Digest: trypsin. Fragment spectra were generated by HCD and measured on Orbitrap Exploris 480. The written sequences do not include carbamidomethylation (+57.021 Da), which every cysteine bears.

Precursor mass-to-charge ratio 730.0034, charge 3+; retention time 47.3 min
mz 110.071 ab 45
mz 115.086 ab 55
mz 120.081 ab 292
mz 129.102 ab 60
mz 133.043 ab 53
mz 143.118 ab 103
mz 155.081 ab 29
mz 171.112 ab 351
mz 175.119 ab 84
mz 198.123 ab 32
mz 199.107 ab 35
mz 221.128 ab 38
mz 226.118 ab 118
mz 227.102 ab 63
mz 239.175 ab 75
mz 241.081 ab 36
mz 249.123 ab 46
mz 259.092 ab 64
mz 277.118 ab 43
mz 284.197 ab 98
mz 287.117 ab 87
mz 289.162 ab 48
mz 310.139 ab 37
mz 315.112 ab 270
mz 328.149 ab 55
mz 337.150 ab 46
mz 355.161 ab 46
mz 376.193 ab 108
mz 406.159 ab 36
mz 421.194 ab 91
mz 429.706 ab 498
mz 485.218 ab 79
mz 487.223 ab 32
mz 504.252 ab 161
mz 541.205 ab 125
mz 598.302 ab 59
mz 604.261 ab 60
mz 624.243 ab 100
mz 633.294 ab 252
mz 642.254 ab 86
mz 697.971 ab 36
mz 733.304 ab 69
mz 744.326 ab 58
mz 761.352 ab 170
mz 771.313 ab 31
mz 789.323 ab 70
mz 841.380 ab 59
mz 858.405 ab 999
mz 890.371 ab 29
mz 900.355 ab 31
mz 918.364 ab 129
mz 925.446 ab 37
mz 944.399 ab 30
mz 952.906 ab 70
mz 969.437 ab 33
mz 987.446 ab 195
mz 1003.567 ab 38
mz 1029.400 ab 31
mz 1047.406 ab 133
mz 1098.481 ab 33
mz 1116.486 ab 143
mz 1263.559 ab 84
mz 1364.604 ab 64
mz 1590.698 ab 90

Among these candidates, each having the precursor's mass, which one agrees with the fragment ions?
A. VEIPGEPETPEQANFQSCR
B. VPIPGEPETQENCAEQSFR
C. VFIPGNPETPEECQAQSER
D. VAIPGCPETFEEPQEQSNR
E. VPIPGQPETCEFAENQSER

(D)

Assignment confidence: 0.99
Ions assigned: y1 = 175.119, y2 = 289.162, y3 = 376.193, y4 = 504.252, y5 = 633.294, y6 = 761.352, y7 = 858.405, y7(2+) = 429.706, y8 = 987.446, y9 = 1116.486, y10 = 1263.559, y11 = 1364.604, y13 = 1590.698, y16(2+) = 952.906, b2 = 171.112, b3 = 284.197, b6 = 598.302, b9 = 925.446, y4-NH3 = 487.223, y6-NH3 = 744.326, y7-NH3 = 841.380, y7-NH3(2+) = 421.194, y8-H2O = 969.437, y8-H2O(2+) = 485.218, y9-H2O = 1098.481, y16-NH3(2+) = 944.399, a2 = 143.118, PG internal = 155.081, PQ-CO internal = 198.123, PE-CO internal = 199.107, TF-CO internal = 221.128, PQ internal = 226.118, PE internal = 227.102, EE-H2O internal = 241.081, TF internal = 249.123, EE internal = 259.092, FE internal = 277.118, PET-H2O internal = 310.139, PGC internal = 315.112, PET internal = 328.149, EPQ-H2O internal = 337.150, EPQ internal = 355.161, FEE internal = 406.159, PGCPE internal = 541.205, PETFE internal = 604.261, PGCPET internal = 642.254, PETFEE internal = 733.304, immonium F = 120.081, immonium C(cam) = 133.043